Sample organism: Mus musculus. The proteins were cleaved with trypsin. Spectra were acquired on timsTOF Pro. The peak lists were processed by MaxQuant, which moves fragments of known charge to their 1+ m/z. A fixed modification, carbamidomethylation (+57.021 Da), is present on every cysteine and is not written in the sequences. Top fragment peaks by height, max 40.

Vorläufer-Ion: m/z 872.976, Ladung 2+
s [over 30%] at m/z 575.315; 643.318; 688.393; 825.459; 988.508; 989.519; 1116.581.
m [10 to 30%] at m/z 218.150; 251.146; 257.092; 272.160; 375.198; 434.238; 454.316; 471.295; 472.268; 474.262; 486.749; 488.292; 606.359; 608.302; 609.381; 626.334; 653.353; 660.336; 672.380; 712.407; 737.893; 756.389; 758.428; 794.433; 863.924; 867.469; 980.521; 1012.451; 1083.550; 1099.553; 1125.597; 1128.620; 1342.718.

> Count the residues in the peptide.
Length: 15 residues.

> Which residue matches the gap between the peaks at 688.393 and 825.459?
A gap of 137.066 fits histidine (H), residue mass 137.059.

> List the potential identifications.
  SALMLIQYHLTQQAK - very strong

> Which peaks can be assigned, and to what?
y2+ at 218.150, b3+ at 272.160, y4+ at 474.262, y5+ at 575.315, y6+ at 688.393, y7+ at 825.459, y8+ at 988.508, y9-NH3+ at 1099.553, y9+ at 1116.581

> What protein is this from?
A-kinase anchor protein 4 (Akap4, Q60662), residues 549 to 563 (other genes whose proteins hold it: 1).

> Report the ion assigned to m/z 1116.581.
m/z 1116.581 represents y9+, namely the last 9 residues (QYHLTQQAK), charge 1+.

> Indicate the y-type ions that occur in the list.
y2, y4, y5, y6, y7, y8 and y9.